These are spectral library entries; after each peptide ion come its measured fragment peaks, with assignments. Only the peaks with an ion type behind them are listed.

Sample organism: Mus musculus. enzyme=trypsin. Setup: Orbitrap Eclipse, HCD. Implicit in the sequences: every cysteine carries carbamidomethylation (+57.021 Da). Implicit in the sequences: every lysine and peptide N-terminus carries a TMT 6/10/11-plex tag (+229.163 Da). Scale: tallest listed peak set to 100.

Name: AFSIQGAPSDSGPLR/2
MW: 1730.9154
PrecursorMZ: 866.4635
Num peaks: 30
158.092 4 y1-NH3
175.119 16 y1
183.149 19 PL-CO internal
211.144 14 PL internal
230.170 100 tag ion
273.212 22 a1
300.119 5 PSD internal
301.207 31 b1
368.229 14 y3-NH3
420.280 8 a2
425.250 8 y4-NH3
442.277 5 y4
448.275 20 b2
507.312 10 a3
517.297 5 b3-H2O
529.309 56 y5
535.307 32 b3
620.396 7 a4
648.391 11 b4
776.449 11 b5
811.393 6 y8-NH3
828.420 8 y8
833.470 13 b6
876.512 5 a7
904.507 10 b7
956.477 8 y10
1084.535 5 y11
1197.619 5 y12
1284.650 6 y13
1431.714 4 y14
How sure: very high, 99%

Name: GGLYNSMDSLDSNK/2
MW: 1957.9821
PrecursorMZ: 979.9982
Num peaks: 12
136.076 6 imm. Y
230.170 100 tag ion
287.191 4 b1
316.218 2 a2
344.213 7 b2
376.276 21 y1
429.302 9 a3
457.297 5 b3
577.351 5 y3
620.360 4 b4
734.403 3 b5
1067.504 2 b8
How sure: very high, 99%

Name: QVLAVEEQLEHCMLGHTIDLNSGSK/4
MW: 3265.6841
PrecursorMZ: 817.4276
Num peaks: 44
110.071 100 imm. H
167.093 12 GH-CO internal
195.087 10 GH internal
221.103 8 HT-H2O internal
229.118 9 VE internal
230.170 57 tag ion
239.114 8 HT internal
241.082 9 EE-H2O internal
259.092 8 EE internal
267.108 8 EH internal
298.097 10 HC internal
330.234 8 a1
358.229 31 b1
376.275 37 y1
429.302 7 a2
457.297 39 b2
463.307 21 y2
520.329 44 y3
570.381 47 b3
607.361 54 y4
641.418 89 b4
704.377 13 y5-NH3
721.404 47 y5
740.486 53 b5
753.411 14 b11++
833.426 19 b12++
833.928 25 b12++ 13C
834.487 26 y6
869.528 36 b6
898.947 9 b13++
899.449 11 b13++ 13C
932.489 7 y7-NH3
949.514 34 y7
955.489 8 b14++
955.990 17 b14++ 13C
983.999 14 b15++
984.500 30 b15++ 13C
998.571 28 b7
1062.598 10 y8
1126.629 20 b8
1163.644 7 y9
1239.712 10 b9
1368.755 16 b10
1369.757 16 b10 13C
How sure: very high, 99%